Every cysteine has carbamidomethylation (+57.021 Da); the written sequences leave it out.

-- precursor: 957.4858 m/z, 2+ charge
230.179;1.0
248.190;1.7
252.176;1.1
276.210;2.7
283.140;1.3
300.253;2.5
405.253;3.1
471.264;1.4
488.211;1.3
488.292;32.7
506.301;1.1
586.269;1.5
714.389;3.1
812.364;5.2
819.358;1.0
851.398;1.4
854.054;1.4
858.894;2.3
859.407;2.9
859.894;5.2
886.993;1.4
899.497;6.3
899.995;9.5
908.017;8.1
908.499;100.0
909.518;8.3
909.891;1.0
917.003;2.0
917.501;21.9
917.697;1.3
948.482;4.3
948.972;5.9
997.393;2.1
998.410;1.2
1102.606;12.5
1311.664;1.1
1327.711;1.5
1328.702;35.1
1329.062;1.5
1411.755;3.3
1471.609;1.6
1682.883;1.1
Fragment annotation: 908.499 (p-H3PO4++), 1328.702 (y13), 488.292 (b4-H3PO4), 1102.606 (y11), 948.972 (p-NH3++), 812.364 (b6), 948.482 (p-H2O++), 405.253 (b3), 714.389 (b6-H3PO4), 276.210 (b2), 586.269 (b4), 283.140 (PGQ internal), 1311.664 (y13-NH3), 252.176 (y2)
Ranked matches:
#1 R(+6.02)LET(+79.97)PEPGQQGLQAAAR(+6.02) | moderate

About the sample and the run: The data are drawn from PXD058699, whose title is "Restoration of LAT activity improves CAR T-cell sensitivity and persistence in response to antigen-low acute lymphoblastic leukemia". Organism: Homo sapiens. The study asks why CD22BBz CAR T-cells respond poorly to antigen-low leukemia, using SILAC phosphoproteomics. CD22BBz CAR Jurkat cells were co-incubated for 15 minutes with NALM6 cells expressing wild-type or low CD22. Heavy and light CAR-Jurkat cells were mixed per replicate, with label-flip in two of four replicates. Sample details: strain: Jurkat (CD22BBz CAR clone) co-incubated with NALM6; material: cells; time: 15 min co-incubation; extract: phosphopeptides (TiO2 and Fe-NTA enrichment); fraction: high pH fraction 5. The proteins underwent trypsin digestion. Instrument: Q Exactive HF-X; fragmentation: HCD.